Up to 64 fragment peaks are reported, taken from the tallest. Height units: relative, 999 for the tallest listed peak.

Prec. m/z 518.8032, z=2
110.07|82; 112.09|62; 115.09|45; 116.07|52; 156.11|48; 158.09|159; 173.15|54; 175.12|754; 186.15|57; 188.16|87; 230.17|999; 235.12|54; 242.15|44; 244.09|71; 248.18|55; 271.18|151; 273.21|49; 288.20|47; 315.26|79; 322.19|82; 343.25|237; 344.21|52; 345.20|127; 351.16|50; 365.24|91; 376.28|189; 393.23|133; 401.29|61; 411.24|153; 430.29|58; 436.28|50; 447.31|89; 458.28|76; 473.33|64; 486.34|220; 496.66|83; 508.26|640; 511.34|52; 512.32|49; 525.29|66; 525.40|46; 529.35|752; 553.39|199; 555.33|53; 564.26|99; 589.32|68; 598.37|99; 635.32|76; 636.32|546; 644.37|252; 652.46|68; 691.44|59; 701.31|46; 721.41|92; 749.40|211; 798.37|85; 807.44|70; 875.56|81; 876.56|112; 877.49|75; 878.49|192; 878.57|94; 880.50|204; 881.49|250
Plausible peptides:
1) [+229.1629]-LSDFGIR (confidence 0.60)
Precursor neutral mass: 1035.592 Da
Labelled peaks: 112.09 [immonium R-NH3] | 158.09 [y1-NH3] | 175.12 [y1] | 230.17 [cleaved tag] | 271.18 [y2-NH3] | 288.20 [y2] | 315.26 [a1] | 343.25 [b1] | 430.29 [b2] | 721.41 [a5] | 749.40 [b5]

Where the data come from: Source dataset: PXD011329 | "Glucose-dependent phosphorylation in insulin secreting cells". The sample comes from Rattus norvegicus. Conditions of this sample: strain: INS-1E; material: cell lysate; medium: Krebs-Ringer bicarbonate HEPES buffer; multiplexed conditions: high glucose 16.7 mM and low glucose 2.5 mM at 5, 30 and 60 min. Digestion enzyme: trypsin. Spectra were acquired on LTQ Orbitrap Elite.